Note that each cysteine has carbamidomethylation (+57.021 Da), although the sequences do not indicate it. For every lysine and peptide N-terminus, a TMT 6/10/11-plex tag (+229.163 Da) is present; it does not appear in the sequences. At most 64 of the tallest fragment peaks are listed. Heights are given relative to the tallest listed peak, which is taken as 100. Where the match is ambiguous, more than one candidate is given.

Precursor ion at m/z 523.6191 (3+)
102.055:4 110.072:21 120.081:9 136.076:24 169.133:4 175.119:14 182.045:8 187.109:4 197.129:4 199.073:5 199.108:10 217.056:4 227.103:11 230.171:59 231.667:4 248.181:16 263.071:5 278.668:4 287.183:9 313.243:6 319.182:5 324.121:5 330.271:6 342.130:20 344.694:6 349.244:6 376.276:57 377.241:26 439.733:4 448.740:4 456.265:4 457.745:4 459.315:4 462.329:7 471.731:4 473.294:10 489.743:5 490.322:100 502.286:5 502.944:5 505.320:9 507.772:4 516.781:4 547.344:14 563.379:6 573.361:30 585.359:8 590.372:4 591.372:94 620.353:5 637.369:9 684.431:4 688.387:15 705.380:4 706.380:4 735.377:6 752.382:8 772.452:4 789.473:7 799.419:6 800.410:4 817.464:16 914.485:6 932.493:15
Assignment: FITPEDM[Oxidation]NK
Assignment confidence: confident
Runners-up: none found
Precursor mass error: +2.1 ppm | Intensity explained: 69% | Cleavages seen: 6 of 8 | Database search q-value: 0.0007 | Protein: Heat shock 70 kDa protein 4L (Hspa4l, F7F2F3) | Location: 821-829 | Taxon: Rattus norvegicus | Precursor neutral mass: 1567.835 Da | Order not fixed by the main ion series: P4-E5, M7-N8
Fragment ions: 490.322 -> b2 | 591.372 -> b3 | 230.171 -> intact tag | 376.276 -> y1 | 573.361 -> b3-H2O | 377.241 -> b1 | 342.130 -> int PED | 817.464 -> b5 | 688.387 -> y4-CH4SO | 932.493 -> b6 | 227.103 -> int PE | 199.108 -> int TP | 473.294 -> y2-NH3 | 120.081 -> imm. F | 287.183 -> y3-CH4SO^2 | 752.382 -> y4 | 462.329 -> a2 | 789.473 -> a5 | 563.379 -> a3 | 914.485 -> b6-H2O | 349.244 -> a1 | 489.743 -> y6^2 | 319.182 -> y3^2 | 263.071 -> int DM[Oxidation] | 502.286 -> parent-CH4SO^3 | 324.121 -> int PED-H2O | 102.055 -> imm. E | 457.745 -> y6-CH4SO^2

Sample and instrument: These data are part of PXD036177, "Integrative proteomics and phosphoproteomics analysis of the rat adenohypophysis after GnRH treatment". Species sampled: Rattus norvegicus. Recorded for this sample: material: adenohypophysis; multiplexed conditions: negative control and GnRH (gonadorelin) treated. Digestion enzyme: trypsin. Acquisition details: instrument Q Exactive HF, fragmentation HCD.